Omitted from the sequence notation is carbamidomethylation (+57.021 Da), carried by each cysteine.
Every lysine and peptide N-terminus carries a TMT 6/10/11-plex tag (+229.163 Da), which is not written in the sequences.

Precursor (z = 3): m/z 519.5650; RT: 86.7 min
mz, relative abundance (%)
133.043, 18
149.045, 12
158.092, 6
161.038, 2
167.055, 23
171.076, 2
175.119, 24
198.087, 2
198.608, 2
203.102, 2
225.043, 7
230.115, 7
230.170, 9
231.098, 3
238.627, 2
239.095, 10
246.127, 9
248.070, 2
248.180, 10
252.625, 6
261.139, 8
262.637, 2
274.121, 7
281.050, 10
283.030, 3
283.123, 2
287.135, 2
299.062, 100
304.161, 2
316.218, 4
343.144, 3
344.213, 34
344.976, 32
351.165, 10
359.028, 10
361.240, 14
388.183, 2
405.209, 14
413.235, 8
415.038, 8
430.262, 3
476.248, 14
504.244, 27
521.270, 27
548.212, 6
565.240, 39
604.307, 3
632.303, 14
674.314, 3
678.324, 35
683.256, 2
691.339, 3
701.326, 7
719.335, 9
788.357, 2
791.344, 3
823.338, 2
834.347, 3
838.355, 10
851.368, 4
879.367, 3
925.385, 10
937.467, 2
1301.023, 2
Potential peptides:
1. NCQSCLCTER: 99%
Formula: C56[13C]4H102N19[15N]O22S3 | Precursor error: -0.8 ppm | Backbone bonds with an ion: 9 of 9 | Protein match: Mucin-5AC (MUC5AC, P98088) | Measured neutral mass: 1555.673 Da | Residues whose order the peaks leave open: none
Fragment matches:
565.240 y4
678.324 y5
344.213 b1
504.244 b2
175.119 y1
133.043 Imm-C(cam)
632.303 b3
476.248 a2
405.209 y3
925.385 y7
838.355 y6
230.170 intact tag
719.335 b4
274.121 y4-H2O++
701.326 b4-H2O
548.212 y4-NH3
158.092 y1-NH3
316.218 a1
851.368 a5
604.307 a3
691.339 a4
879.367 b5
231.098 internal TE
304.161 y2
388.183 y3-NH3
287.135 y2-NH3
248.070 internal SC
203.102 internal TE-CO
283.123 y4++

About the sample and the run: This one is from Homo sapiens. Sample details: material: lung tissue; clinical group: never-smoker lung adenocarcinoma without EGFR or ALK alteration; extract: tryptic peptides, high-pH reversed-phase fraction, global proteome; fraction: 18. Proteins were cut into peptides with trypsin. Setup: Q Exactive, HCD.